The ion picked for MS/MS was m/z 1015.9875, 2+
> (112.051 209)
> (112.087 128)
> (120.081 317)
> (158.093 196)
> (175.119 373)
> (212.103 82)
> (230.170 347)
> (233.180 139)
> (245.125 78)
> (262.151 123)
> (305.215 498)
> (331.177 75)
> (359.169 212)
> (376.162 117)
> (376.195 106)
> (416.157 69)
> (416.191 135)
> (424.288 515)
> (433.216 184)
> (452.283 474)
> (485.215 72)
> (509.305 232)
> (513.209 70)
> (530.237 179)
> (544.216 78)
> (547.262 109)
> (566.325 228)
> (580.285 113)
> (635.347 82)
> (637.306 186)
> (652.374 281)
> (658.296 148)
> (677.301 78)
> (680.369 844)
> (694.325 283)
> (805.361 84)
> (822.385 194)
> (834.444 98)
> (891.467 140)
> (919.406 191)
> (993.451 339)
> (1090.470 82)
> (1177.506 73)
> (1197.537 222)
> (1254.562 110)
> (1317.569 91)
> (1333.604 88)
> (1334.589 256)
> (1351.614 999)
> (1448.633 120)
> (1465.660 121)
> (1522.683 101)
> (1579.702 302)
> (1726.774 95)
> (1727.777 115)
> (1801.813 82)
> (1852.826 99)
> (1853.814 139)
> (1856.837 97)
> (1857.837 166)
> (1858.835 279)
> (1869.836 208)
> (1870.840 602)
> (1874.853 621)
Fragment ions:
  175.12 y1
  262.15 y2
  376.20 y3
  433.22 y4
  580.29 y5
  637.31 y6
  694.33 y7
  822.39 y8
  993.45 y10
  1197.54 y12
  1254.56 y13
  1351.61 y14
  1465.66 y15
  1522.68 y16
  1579.70 y17
  452.28 b1
  509.31 b2
  566.33 b3
  680.37 b4
  834.44 b6
  891.47 b7
  158.09 y1-NH3
  245.13 y2-NH3
  359.17 y3-NH3
  416.19 y4-NH3
  677.30 y7-NH3
  805.36 y8-NH3
  919.41 y9-NH3
  1333.60 y14-H2O
  1334.59 y14-NH3
  1448.63 y15-NH3
  424.29 a1
  652.37 a4
  212.10 internal-NP
  376.16 internal-GFGN
  530.24 internal-PGGFGN
  112.09 Imm-R-NH3
  120.08 Imm-F
  305.22 tag ion
Plausible peptides:
1. (tmtpro)-FGGNPGGFGNQGGFGNSR - confident
Formula: C82[13C]7H128N26[15N]2O27
Theoretical neutral mass: 2029.9679 Da
Precursor mass error: -3.7 ppm
Bond coverage: 16 of 17
Source protein: TAR DNA-binding protein 43 (TARDBP, Q13148)
Location: 276-293
Protein's organism: Homo sapiens

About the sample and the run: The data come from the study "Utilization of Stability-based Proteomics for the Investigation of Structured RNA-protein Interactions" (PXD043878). Sample species: Homo sapiens. Sample details: strain: LNCaP; material: nuclear lysate. The protease used was trypsin. Acquisition: HCD on Orbitrap Exploris 480.